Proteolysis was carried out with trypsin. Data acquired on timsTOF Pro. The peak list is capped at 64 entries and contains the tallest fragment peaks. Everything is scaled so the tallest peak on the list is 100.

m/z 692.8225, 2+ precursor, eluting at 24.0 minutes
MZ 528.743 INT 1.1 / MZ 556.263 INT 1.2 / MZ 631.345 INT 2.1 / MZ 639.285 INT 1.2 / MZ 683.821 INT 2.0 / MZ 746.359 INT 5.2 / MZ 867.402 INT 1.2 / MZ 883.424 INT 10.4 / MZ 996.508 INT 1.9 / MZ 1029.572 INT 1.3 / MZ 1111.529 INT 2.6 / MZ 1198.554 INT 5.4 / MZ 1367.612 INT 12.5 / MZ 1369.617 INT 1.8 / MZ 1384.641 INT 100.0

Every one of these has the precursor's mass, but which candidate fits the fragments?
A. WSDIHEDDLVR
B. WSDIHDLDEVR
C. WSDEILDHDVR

The answer is B, WSDIHDLDEVR. Series b and y, matched ions: 7 for A, 9 for B and 4 for C.

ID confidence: confident, 99%
What each peak is:
* 631.35 = y5
* 746.36 = y6
* 883.42 = y7
* 996.51 = y8
* 1111.53 = y9
* 556.26 = y9^2
* 1198.55 = y10
* 639.29 = b5
* 867.40 = b7
* 683.82 = p-18^2
* 1384.64 = p